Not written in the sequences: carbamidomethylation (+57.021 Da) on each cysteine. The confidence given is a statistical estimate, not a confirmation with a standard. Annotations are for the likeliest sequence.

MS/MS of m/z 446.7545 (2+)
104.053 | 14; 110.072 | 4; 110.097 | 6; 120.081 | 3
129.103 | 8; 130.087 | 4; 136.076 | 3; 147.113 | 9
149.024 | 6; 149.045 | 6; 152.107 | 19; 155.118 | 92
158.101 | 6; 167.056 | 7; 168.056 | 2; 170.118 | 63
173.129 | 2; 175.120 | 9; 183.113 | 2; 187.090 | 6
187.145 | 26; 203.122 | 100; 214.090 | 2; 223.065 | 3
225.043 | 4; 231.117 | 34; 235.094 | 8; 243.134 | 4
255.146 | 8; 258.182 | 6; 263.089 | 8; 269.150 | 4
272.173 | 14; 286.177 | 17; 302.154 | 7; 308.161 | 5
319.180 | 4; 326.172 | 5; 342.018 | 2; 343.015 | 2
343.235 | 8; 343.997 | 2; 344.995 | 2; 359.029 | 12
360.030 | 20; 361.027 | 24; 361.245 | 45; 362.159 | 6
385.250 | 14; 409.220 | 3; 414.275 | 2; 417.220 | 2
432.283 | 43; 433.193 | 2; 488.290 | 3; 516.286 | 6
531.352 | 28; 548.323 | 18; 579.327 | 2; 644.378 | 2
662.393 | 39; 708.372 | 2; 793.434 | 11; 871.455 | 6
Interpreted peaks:
- 147.11: y1 +K
- 361.25: y2 +K(+86.04)
- 432.28: y3 +A
- 531.35: y4 +V
- 662.39: y5 +M
- 793.43: y6 +M
- 231.12: b2 +VM
- 362.16: b3 +M
- 129.10: y1-18
- 130.09: y1-17
- 343.24: y2-18
- 414.28: y3-18
- 203.12: a2
- 302.15: MVA internal
- 433.19: MMVA internal
- 516.29: MVAK(+86.04) internal
- 104.05: immonium M
Proposed sequence: VMMVAK(+86.04)K
Probability correct: 90%
Theoretical neutral mass: 891.4922 Da
Share of listed intensity explained: 44%
Cleavages seen: 6 of 6
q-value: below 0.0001
From protein: Protein disulfide-isomerase A3 (Pdia3, P27773)
Protein's organism: Mus musculus
Order not fixed by the main ion series: none

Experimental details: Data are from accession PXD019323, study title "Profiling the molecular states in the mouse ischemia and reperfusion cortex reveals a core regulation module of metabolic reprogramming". Organism(s): Mus musculus. The study examines how lactate accumulating during the ischemia stage of ischemic stroke affects brain injury through protein lysine lactylation. Label-free proteome and lactylproteome profiling compared mouse ischemic cortex from sham mice, mice after 6 h ischemia, and mice after 1.5 h ischemia plus 24 h reperfusion, with three replicates per group. Proteins were digested with trypsin. These are HCD spectra acquired on Q Exactive Plus.